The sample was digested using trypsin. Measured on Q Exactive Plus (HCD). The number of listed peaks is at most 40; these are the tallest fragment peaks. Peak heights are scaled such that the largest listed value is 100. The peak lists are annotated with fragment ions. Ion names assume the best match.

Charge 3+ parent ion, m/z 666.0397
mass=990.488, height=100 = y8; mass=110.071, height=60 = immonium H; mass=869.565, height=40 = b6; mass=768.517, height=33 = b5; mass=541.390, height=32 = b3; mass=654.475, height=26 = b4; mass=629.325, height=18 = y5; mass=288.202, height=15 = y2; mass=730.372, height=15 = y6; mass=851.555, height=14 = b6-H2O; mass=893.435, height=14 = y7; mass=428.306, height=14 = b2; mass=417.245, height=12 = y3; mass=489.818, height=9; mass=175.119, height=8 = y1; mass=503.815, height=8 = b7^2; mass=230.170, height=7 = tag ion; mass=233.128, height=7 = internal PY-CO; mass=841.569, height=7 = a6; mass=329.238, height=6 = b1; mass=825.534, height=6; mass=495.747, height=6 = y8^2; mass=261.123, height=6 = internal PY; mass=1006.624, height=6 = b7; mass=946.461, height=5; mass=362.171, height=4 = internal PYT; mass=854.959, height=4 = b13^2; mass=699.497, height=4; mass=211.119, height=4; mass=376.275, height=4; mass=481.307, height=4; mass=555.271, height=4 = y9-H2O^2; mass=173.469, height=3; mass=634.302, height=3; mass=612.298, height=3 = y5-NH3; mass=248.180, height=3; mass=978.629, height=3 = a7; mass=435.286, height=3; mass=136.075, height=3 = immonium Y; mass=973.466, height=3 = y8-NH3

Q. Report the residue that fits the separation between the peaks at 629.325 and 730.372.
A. The difference is 101.047, which corresponds to threonine (T), residue mass 101.048.

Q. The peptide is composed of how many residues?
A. It contains 15 residues.

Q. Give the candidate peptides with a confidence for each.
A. (tmt)-VVIINTHPYTPDELR (confident, 99%)

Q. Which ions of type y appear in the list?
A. y1, y2, y3, y5, y6, y7 and y8.